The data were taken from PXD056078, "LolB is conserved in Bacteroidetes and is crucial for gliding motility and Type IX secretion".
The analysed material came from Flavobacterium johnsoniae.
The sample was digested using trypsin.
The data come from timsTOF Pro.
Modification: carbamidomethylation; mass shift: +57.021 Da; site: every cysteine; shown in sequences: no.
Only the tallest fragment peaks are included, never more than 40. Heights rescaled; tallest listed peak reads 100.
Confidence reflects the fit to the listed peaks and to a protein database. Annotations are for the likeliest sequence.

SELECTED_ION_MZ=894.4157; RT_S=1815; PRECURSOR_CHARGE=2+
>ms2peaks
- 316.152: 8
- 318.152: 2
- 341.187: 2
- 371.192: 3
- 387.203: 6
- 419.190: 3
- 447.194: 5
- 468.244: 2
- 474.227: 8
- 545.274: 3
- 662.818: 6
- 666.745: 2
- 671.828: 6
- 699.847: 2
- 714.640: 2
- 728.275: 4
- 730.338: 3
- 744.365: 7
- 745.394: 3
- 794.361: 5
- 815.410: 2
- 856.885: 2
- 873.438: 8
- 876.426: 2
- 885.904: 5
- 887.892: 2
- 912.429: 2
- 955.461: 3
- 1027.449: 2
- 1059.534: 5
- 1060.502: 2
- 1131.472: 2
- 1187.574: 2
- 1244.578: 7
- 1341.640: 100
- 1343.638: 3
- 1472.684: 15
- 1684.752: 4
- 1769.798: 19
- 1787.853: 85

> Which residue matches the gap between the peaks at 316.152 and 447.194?
Spacing 131.042 -> methionine (M), residue mass 131.040.

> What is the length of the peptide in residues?
18 amino acid residues.

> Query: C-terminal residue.
Arginine, R.

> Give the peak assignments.
387.203 -> y(3)+ | 474.227 -> y(4)+ | 545.274 -> y(5)+ | 745.394 -> y(7)+ | 873.438 -> y(9)+ | 1187.574 -> y(12)+ | 1244.578 -> y(13)+ | 1341.640 -> y(14)+ | 1472.684 -> y(15)+ | 794.361 -> y(16)++ | 316.152 -> b(3)+ | 447.194 -> b(4)+ | 662.818 -> y(14)-NH3++ | 885.904 -> prec-NH3++

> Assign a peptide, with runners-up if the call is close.
1. SIDMPGQGEGASLASPDR (prob. 99%)

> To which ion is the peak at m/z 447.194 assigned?
At m/z 447.194 the ion is b(4)+, which denotes the first 4 residues (SIDM), charge 1+.